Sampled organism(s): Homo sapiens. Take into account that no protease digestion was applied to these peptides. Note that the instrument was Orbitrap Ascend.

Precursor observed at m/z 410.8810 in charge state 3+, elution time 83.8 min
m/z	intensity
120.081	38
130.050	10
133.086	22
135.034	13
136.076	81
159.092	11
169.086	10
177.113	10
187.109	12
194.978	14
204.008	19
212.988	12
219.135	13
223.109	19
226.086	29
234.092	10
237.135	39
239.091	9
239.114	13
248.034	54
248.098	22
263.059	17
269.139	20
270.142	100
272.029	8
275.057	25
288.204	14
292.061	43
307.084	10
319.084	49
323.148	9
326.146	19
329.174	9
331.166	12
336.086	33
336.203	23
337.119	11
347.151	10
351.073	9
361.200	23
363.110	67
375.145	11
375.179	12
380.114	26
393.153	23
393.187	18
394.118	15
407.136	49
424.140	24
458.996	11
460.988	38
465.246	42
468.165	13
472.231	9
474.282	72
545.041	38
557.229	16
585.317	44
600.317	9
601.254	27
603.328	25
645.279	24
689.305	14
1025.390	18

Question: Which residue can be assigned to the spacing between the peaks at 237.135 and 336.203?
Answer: Here the gap is 99.068, a match for valine (V) with its residue mass of 99.068.

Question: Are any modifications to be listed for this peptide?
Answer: None to report.

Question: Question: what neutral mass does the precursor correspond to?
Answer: Multiplying (m/z − 1.00728) by 3 gives a neutral mass of 1229.621 Da.

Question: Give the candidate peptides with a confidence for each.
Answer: VHVEYEWRL, probability 0.99

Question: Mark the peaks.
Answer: 136.076: imm Y, 159.092: imm W, 237.135: b(2), 288.204: y(2), 336.203: b(3), 465.246: b(4), 472.231: int(EWR), 474.282: y(3), 585.317: y(4)-H2O, 603.328: y(4)

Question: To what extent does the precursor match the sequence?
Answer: The expected m/z is 410.8804, making the error +1.5 ppm.

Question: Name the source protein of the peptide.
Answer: Arf-GAP with SH3 domain, ANK repeat and PH domain-containing protein 2 (ASAP2, O43150), residues 685 to 693.

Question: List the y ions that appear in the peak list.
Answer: y2, y3 and y4.